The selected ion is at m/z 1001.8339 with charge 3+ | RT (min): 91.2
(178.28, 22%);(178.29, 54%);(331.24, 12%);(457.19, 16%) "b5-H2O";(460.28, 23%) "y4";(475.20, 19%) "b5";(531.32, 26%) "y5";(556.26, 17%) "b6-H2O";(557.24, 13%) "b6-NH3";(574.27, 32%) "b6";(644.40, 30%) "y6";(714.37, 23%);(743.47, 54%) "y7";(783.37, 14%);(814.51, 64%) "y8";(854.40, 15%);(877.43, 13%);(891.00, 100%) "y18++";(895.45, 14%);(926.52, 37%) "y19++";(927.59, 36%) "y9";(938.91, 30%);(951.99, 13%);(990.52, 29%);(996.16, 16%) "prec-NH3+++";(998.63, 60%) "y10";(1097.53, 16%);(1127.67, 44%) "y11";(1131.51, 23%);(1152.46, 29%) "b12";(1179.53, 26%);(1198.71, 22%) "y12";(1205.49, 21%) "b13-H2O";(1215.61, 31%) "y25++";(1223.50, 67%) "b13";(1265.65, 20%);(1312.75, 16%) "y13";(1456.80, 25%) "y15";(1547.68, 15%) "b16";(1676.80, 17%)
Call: GMNTAVGDEGGYAPNLGSNAEALAVIAE[Methyl]AVK (35%); GMNTAVGDEGGYAPNLGSNAEALAVIAEAVK[Methyl] (15%); none of these (50%)

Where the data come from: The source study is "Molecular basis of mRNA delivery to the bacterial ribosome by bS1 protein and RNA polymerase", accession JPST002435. The sample originates from Escherichia coli. The sample: fraction: peptide SEC fraction 7. Protein digestion was performed with trypsin. Spectra were recorded on Orbitrap Fusion Lumos using HCD fragmentation.